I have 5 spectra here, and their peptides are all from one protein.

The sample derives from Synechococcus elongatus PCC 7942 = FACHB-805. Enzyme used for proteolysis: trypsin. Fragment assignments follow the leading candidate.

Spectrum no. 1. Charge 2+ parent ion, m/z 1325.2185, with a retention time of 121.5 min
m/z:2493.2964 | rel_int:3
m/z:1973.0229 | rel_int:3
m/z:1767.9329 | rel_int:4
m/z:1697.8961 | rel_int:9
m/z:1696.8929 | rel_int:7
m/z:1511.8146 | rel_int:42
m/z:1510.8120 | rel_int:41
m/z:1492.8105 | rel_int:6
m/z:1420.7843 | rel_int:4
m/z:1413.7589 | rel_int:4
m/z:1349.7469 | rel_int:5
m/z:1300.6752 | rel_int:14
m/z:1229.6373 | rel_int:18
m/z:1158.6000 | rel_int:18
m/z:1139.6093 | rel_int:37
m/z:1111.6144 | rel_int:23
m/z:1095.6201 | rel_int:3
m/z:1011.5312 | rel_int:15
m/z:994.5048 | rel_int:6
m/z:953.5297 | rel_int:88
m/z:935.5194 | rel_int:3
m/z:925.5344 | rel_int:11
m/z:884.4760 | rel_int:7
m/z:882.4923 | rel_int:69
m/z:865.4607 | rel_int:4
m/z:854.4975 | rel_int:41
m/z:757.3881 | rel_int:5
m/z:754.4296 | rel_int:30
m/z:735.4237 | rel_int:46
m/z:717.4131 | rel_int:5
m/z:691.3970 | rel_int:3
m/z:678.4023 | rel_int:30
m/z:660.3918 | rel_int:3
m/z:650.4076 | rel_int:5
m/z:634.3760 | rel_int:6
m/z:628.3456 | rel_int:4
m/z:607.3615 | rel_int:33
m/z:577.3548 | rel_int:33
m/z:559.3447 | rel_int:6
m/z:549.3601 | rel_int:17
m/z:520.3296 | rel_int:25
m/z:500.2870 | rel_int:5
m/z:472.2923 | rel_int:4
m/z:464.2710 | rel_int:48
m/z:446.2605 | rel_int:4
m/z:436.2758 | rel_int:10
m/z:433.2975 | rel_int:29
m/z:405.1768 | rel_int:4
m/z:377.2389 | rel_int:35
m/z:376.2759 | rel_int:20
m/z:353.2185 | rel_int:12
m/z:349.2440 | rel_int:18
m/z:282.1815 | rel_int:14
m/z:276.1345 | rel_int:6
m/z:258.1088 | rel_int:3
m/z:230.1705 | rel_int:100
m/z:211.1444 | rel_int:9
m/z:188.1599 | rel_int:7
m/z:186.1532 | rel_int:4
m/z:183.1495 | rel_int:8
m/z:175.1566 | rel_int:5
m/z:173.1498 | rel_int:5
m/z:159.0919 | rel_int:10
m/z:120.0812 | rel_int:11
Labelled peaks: imm F at 120.0812, imm W at 159.0919, int(PL-28) at 183.1495, int(PL) at 211.1444, tag ion at 230.1705, int(QE) at 258.1088, int(FQ) at 276.1345, int(PLA) at 282.1815, a1 at 349.2440, int(PLAA) at 353.2185, y1 at 376.2759, b1 at 377.2389, int(FQE) at 405.1768, y2 at 433.2975, a2 at 436.2758, b2-18 at 446.2605, b2 at 464.2710, int(PLAAF) at 500.2870, y3 at 520.3296, a3 at 549.3601, b3-18 at 559.3447, b3 at 577.3548, y4 at 607.3615, int(PLAAFQ) at 628.3456, a4 at 650.4076, b4-18 at 660.3918, b4 at 678.4023, b5-18 at 717.4131, b5 at 735.4237, y5 at 754.4296, a6 at 854.4975, y6-18 at 865.4607, b6 at 882.4923, y14(2+) at 884.4760, a7 at 925.5344, b7-18 at 935.5194, b7 at 953.5297, y7-17 at 994.5048, y7 at 1011.5312, a8 at 1111.6144, b8 at 1139.6093, y8 at 1158.6000, y9 at 1229.6373, y10 at 1300.6752, b10 at 1349.7469, y11 at 1413.7589, b11 at 1420.7843, y12-18 at 1492.8105, y12 at 1510.8120, y12 iso1 at 1511.8146, y13 at 1696.8929, y13 iso1 at 1697.8961, y14 at 1767.9329
Putative peptide: [TMT6plex]-FSLTGFAWPLAAFQEFSSGK[TMT6plex]
How sure: very high, 99%
Alternative assignments: n/a

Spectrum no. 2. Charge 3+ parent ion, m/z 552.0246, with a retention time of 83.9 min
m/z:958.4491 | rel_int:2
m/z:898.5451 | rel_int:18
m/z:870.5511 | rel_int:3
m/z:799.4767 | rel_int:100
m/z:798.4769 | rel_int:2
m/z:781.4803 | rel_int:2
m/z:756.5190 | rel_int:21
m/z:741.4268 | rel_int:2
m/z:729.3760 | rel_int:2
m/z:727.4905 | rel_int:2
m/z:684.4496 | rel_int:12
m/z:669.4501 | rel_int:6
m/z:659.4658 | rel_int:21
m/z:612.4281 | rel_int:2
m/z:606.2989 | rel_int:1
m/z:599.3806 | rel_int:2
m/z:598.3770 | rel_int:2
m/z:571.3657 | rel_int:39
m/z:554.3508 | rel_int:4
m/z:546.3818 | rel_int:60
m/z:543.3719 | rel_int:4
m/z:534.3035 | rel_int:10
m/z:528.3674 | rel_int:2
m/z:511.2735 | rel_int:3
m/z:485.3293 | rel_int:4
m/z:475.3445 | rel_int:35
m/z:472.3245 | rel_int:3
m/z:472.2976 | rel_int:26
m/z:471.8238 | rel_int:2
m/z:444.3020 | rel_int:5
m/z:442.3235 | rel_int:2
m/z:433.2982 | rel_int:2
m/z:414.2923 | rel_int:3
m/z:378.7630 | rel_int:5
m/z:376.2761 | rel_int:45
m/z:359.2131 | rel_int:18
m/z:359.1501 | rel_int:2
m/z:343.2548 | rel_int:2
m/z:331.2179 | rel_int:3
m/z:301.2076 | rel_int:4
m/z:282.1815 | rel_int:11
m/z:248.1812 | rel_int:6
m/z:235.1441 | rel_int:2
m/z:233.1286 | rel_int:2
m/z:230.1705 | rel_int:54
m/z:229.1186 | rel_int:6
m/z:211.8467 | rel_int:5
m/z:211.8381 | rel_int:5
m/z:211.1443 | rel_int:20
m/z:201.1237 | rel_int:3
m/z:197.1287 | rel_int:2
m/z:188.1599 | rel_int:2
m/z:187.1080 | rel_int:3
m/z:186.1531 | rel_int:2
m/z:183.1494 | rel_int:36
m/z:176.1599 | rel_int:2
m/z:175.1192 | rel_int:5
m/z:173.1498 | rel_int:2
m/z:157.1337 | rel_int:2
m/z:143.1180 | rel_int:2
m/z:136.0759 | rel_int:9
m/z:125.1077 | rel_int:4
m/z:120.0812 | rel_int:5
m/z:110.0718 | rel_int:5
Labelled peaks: int(PL-28) at 183.1494, int(VP) at 197.1287, int(ID-28) at 201.1237, int(PL) at 211.1443, int(ID) at 229.1186, tag ion at 230.1705, int(PLA) at 282.1815, a1 at 331.2179, b1 at 359.2131, y1 at 376.2761, y5(2+) at 378.7630, a2 at 444.3020, b2 at 472.2976, y2 at 475.3445, y3-18 at 528.3674, a3 at 543.3719, y3 at 546.3818, b3 at 571.3657, y4 at 659.4658, b4 at 684.4496, y5 at 756.5190, b5 at 799.4767, a6 at 870.5511, b6 at 898.5451
Putative peptide: [TMT6plex]-EIVIDVPLAVK[TMT6plex]
How sure: very high, 99%
Alternative assignments: n/a
Likely also present: [TMT6plex]-ALASLADIYVNDAFGAAHR (4+), giving y1 at 175.1192, b2 at 414.2923, b3 at 485.3293, y5 at 511.2735, y7 at 729.3760, y9 at 958.4491

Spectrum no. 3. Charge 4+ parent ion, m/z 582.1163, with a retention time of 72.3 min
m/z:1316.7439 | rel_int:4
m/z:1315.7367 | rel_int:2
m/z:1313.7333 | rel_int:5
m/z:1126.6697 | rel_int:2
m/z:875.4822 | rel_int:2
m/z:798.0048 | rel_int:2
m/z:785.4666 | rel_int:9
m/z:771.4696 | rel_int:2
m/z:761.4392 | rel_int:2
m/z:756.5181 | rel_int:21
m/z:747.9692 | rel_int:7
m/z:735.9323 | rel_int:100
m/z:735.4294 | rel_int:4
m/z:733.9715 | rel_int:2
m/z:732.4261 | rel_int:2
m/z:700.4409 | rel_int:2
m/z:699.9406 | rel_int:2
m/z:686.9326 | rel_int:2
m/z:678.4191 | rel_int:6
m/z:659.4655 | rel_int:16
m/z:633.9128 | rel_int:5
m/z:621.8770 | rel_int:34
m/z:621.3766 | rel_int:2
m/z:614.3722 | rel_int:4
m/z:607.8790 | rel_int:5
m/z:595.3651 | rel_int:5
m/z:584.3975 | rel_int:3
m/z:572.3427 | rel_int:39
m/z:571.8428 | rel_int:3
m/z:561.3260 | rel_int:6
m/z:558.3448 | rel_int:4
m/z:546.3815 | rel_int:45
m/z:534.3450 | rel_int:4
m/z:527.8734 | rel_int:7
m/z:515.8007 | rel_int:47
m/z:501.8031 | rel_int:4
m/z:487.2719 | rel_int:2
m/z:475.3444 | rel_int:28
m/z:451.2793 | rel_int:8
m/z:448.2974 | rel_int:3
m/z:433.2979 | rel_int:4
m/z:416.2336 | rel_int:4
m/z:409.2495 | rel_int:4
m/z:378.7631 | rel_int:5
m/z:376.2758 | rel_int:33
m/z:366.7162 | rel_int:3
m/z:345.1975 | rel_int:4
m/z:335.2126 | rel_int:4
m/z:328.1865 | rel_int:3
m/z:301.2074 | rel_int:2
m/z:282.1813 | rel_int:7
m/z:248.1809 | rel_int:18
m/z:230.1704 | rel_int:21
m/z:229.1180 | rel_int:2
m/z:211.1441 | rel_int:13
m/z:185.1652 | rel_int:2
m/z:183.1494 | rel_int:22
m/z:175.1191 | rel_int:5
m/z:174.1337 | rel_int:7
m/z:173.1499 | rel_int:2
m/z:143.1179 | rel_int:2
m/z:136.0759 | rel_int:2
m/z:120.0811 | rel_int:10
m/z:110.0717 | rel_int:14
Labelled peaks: int(PL-28) at 183.1494, int(PL) at 211.1441, int(ID) at 229.1180, tag ion at 230.1704, int(PLA) at 282.1813, int(VID) at 328.1865, b1 at 345.1975, y1 at 376.2758, y5(2+) at 378.7631, b2 at 416.2336, b5(2+) at 451.2793, y2 at 475.3444, b3 at 487.2719, b6(2+) at 515.8007, y3 at 546.3815, b7(2+) at 572.3427, b8(2+) at 621.8770, y4 at 659.4655, b9(2+) at 678.4191, b10(2+) at 735.9323, y5 at 756.5181, b11(2+) at 785.4666
Putative peptide: [TMT6plex]-DAAGK[TMT6plex]EIVIDVPLAVK[TMT6plex]
How sure: very high, 99%
Alternative assignments: n/a
Likely also present: [TMT6plex]-VGLDFNTSFTGK[TMT6plex] (3+), giving y2 at 433.2979, y3 at 534.3450, b4 at 614.3722, b5 at 761.4392, b6 at 875.4822

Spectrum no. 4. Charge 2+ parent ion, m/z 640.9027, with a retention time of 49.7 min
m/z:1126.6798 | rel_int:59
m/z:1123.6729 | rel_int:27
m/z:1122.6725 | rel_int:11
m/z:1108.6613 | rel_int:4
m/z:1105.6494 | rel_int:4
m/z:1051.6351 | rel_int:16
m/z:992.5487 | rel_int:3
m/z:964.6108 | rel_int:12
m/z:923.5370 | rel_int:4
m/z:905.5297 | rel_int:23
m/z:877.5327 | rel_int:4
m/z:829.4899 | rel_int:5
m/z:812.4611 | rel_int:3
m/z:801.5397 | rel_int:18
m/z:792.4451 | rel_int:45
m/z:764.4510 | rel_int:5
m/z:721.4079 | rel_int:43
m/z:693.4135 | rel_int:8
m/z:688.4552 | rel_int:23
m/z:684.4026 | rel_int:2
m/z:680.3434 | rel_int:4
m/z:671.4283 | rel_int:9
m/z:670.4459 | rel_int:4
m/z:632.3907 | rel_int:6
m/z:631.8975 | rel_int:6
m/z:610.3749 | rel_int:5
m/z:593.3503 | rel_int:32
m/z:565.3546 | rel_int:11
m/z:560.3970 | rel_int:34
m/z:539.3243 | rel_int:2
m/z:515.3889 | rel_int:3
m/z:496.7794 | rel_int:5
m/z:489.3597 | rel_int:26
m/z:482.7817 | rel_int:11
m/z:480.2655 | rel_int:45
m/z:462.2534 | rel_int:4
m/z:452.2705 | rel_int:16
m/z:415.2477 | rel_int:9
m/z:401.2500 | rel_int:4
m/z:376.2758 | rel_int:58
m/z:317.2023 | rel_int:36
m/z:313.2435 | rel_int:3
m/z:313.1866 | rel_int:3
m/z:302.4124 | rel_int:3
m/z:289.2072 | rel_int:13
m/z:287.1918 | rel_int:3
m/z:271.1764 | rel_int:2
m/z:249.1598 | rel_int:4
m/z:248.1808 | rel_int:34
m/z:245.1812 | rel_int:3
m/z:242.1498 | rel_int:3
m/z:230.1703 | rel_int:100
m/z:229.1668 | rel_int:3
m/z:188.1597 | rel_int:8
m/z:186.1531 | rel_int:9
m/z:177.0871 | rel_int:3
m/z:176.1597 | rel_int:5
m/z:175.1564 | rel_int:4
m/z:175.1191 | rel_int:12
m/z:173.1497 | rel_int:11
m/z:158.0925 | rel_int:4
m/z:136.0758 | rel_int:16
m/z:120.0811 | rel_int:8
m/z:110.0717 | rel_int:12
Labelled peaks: imm Y at 136.0758, tag ion at 230.1703, int(LQ) at 242.1498, a1 at 289.2072, int(LQA) at 313.1866, b1 at 317.2023, y1 at 376.2758, a2 at 452.2705, b2-18 at 462.2534, b2 at 480.2655, y2 at 489.3597, y3 at 560.3970, a3 at 565.3546, b3 at 593.3503, prec-18(2+) at 631.8975, prec-17(2+) at 632.3907, y4-18 at 670.4459, y4-17 at 671.4283, y4 at 688.4552, a4 at 693.4135, b4 at 721.4079, a5 at 764.4510, b5 at 792.4451, y5 at 801.5397, a6 at 877.5327, b6 at 905.5297, y6 at 964.6108
Putative peptide: [TMT6plex]-SYLQAIK[TMT6plex]
How sure: very high, 99%
Alternative assignments: n/a

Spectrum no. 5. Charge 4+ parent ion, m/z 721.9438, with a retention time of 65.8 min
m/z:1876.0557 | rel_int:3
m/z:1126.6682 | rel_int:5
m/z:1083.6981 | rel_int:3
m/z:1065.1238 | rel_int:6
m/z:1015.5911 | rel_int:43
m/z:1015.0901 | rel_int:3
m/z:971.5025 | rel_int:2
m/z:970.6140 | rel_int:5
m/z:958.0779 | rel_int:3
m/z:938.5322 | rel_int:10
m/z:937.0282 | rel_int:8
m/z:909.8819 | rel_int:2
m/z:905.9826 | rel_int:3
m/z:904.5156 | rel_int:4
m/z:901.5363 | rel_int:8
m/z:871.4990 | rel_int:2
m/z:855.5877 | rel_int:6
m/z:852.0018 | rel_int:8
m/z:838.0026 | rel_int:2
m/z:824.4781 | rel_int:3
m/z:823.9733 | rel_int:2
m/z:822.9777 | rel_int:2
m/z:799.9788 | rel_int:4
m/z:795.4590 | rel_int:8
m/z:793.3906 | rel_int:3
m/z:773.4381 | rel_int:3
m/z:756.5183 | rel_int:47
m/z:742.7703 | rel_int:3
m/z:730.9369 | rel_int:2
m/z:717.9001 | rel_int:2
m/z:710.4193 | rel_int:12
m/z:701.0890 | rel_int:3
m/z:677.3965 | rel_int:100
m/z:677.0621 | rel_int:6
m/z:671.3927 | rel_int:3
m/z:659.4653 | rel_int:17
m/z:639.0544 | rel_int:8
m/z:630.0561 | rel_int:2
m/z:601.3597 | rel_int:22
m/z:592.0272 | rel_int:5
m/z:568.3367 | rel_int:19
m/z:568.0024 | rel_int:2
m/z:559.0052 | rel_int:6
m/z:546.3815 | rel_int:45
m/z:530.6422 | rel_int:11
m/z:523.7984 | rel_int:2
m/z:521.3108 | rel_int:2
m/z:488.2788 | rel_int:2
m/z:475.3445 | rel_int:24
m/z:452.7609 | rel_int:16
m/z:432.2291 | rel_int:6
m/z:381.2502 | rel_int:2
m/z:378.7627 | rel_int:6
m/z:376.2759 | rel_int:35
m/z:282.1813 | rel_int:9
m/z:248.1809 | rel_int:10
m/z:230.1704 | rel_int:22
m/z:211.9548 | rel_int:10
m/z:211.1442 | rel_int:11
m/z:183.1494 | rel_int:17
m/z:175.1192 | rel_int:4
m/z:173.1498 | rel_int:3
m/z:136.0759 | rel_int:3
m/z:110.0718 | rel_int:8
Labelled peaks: int(PL-28) at 183.1494, int(PL) at 211.1442, tag ion at 230.1704, int(PLA) at 282.1813, y1 at 376.2759, y5(2+) at 378.7627, int(VPLA) at 381.2502, b2 at 432.2291, b4(2+) at 452.7609, y2 at 475.3445, b5(2+) at 488.2788, b6(2+) at 523.7984, b9(3+) at 530.6422, y3 at 546.3815, b10(3+) at 568.3367, b11(3+) at 601.3597, b12(3+) at 639.0544, y4 at 659.4653, b13(3+) at 677.3965, b14(3+) at 710.4193, b8(2+) at 730.9369, b15(3+) at 742.7703, y5 at 756.5183, b9(2+) at 795.4590, b10(2+) at 852.0018, y6 at 855.5877, b11(2+) at 901.5363, b4 at 904.5156, b12(2+) at 958.0779, y7 at 970.6140, b13(2+) at 1015.5911, b14(2+) at 1065.1238, y8 at 1083.6981
Putative peptide: [TMT6plex]-SDK[TMT6plex]DAAGK[TMT6plex]EIVIDVPLAVK[TMT6plex]
How sure: very high, 99%
Alternative assignments: n/a

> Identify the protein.
Photosystem I reaction center subunit III (psaF, P31083, Synechococcus sp.).

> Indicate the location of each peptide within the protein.
SYLQAIK (101-107), SDKDAAGKEIVIDVPLAVK (108-126), DAAGKEIVIDVPLAVK (111-126), EIVIDVPLAVK (116-126), FSLTGFAWPLAAFQEFSSGK (127-146).

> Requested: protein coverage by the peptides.
Of the 159 residues in the protein, the peptides cover 46, or 29%.